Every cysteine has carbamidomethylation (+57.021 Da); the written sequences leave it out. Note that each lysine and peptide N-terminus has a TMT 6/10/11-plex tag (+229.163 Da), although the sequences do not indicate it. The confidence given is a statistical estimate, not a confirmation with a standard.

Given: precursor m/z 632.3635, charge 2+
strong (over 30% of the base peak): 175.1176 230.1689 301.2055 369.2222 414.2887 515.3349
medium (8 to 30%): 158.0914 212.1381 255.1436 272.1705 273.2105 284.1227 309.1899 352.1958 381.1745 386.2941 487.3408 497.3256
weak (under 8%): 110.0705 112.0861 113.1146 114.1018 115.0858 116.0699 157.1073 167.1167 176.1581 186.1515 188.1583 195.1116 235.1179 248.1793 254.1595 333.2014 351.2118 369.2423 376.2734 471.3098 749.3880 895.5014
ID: ALTPPADPPR
Estimated confidence: 0.99
Not ruled out: none found
Formula: C54[13C]4H95N14[15N]O16 | Theoretical neutral mass: 1262.7186 Da | Bonds covered: 6 of 9 | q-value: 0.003
Peak identities: y3 at 369.2222; y1 at 175.1176; whole tag at 230.1689; b1 at 301.2055; b2 at 414.2887; b3 at 515.3349; y2-NH3 at 255.1436; internal PPAD at 381.1745; a1 at 273.2105; y3-NH3 at 352.1958; y2 at 272.1705; a2 at 386.2941; internal PAD at 284.1227; a3 at 487.3408; y1-NH3 at 158.0914; b3-H2O at 497.3256; y3-H2O at 351.2118; y7 at 749.3880; internal PP at 195.1116; immonium R-NH3 at 112.0861; y2-H2O at 254.1595; y1-H2O at 157.1073; internal PP-CO at 167.1167; b7 at 895.5014

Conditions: enzyme=trypsin. The method of fragmentation was HCD.